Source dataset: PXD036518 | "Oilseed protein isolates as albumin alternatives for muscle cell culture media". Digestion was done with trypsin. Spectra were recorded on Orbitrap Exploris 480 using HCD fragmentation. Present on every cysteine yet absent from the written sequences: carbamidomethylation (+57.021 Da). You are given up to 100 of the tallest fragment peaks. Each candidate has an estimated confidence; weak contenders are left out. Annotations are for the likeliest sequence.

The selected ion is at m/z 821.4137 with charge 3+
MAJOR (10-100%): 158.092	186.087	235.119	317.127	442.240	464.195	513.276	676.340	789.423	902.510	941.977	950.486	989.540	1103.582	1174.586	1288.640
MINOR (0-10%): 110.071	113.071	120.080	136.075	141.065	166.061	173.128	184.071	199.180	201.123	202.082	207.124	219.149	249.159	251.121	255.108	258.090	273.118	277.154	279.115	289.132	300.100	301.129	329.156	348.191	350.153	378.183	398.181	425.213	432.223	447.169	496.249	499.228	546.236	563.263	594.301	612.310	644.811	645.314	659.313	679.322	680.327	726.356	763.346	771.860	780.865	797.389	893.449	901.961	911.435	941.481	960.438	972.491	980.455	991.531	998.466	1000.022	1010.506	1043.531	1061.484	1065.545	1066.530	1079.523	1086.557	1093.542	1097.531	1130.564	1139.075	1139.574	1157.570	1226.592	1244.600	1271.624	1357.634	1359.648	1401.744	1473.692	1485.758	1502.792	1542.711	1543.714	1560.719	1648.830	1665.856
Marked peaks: {"y3+": 329.156, "y4+": 442.240, "y5+": 513.276, "y6+": 676.340, "y7+": 789.423, "y8+": 902.510, "y9+": 989.540, "y10+": 1103.582, "y13+": 1401.744, "y14+": 1502.792, "y15+": 1665.856, "y16++": 901.961, "y17++": 950.486, "y18++": 1000.022, "y20++": 1139.075, "b2+": 186.087, "b3+": 317.127, "b4+": 464.195, "b5+": 563.263, "b8+": 960.438, "b9+": 1061.484, "b11++": 644.811, "b12+": 1359.648, "b12++": 680.327, "b13+": 1473.692, "b14+": 1560.719, "b14++": 780.865, "y4-NH3+": 425.213, "y5-NH3+": 496.249, "y6-NH3+": 659.313, "y10-NH3+": 1086.557, "y12-NH3+": 1271.624, "y14-NH3+": 1485.758, "y15-NH3+": 1648.830, "y16-NH3++": 893.449, "y17-H2O++": 941.481, "y17-NH3++": 941.977, "y20-NH3++": 1130.564, "b3-NH3+": 300.100, "b4-NH3+": 447.169, "b5-NH3+": 546.236, "b14-H2O+": 1542.711, "b14-H2O++": 771.860, "a2+": 158.092, "a3+": 289.132, "SI-CO internal": 173.128, "NS-H2O internal": 184.071, "SI internal": 201.123, "NS internal": 202.082, "PH-CO internal": 207.124, "PH internal": 235.119, "IY-CO internal": 249.159, "MF-CO internal": 251.121, "ANS-H2O internal": 255.108, "ANS internal": 273.118, "IY internal": 277.154, "MF internal": 279.115, "HY internal": 301.129, "IYA internal": 348.191, "AMF internal": 350.153, "MFV internal": 378.183, "PHY internal": 398.181, "PHYT internal": 499.228, "PHYTL internal": 612.310, "PHYTLN internal": 726.356, "immonium H": 110.071, "immonium F": 120.080, "immonium Y": 136.075, "b11++ iso1": 645.314, "y20++ iso1": 1139.574, "b14-H2O+ iso1": 1543.714}
Candidate: NAMFVPHYTLNANSIIYALN[Ammonia-loss]GR 0.70